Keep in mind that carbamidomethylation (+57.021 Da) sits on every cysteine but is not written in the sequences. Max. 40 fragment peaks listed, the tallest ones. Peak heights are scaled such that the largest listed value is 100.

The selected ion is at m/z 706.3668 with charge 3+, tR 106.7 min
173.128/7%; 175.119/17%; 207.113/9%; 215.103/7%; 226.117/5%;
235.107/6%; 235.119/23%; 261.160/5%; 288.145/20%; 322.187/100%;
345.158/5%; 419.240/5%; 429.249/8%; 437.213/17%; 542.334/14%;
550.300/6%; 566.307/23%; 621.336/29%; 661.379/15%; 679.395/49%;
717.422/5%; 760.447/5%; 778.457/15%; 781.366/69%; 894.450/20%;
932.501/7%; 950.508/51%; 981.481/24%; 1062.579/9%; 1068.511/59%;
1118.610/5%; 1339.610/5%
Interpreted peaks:
175.119 → y1 +R
322.187 → y2 +F
437.213 → y3 +D
550.300 → y4 +L
621.336 → y5 +A
781.366 → y6 +C
894.450 → y7 +I
981.481 → y8 +S
1068.511 → y9 +S
235.119 → b2 +HP
419.240 → b4 +AL
566.307 → b5 +F
679.395 → b6 +I
778.457 → b7 +V
950.508 → b9 +DG
288.145 → b3-H2O
661.379 → b6-H2O
760.447 → b7-H2O
932.501 → b9-H2O
215.103 → int(VD)
261.160 → int(LF)
345.158 → int(ICA)
429.249 → int(PALF)
542.334 → int(PALFI)
Best candidate: HPALFIVDGVSSICALDFR, confident
Mass error: +0.5 ppm | Explained intensity: 92% | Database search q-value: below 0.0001 | Order not fixed by the main ion series: H1-P2, A3-L4, D8-G9

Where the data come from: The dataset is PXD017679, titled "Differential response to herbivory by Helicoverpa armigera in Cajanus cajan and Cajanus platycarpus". The sample material stems from Cajanus cajan. Experimental condition: material: leaf. Proteolytic enzyme: trypsin. For these measurements the instrument was Q Exactive HF.